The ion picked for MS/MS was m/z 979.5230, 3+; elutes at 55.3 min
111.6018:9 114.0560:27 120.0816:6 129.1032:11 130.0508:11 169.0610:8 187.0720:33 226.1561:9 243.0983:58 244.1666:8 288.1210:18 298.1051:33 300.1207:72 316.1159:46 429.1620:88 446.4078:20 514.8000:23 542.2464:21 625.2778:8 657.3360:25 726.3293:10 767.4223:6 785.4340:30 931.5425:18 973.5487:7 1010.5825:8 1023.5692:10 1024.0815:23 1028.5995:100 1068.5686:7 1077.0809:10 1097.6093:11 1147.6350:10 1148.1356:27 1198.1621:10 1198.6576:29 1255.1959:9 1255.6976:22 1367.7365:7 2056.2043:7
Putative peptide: [Acetyl]-AEGEITTFTALTEKFNLPPGNYKKPK
Confidence in the match: probable, 90%
Alternative assignments: none
PTMs: acetylation on the N-terminus | Mass error: +4.8 ppm | Matched intensity: 77% | Bonds covered: 10 of 25 | Protein: Fibroblast growth factor 1 (FGF1, P05230) | Taxon: Homo sapiens | Order not shown by the fragments: T7-F8, T9-L17, P19-K24, P25-K26
Annotation: y2 244.17, y8 931.54, y9 1028.60, y9++ 514.80, y18++ 1023.57, y20++ 1147.64, y21++ 1198.16, b1 114.06, b2 243.10, b3 300.12, b4 429.16, b5 542.25, y1-H2O 129.10, y2-H2O 226.16, b6-H2O 625.28, b7-H2O 726.33, int(EG-H2O) 169.06, int(EG) 187.07, int(EGE-H2O) 298.11, int(EGE) 316.12, int(PPGNYK) 657.34, imm. F 120.08, y20++ M+1 1148.14, y21++ M+1 1198.66

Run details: Sample organism: Homo sapiens. Digestion: trypsin. The fragments were produced by HCD.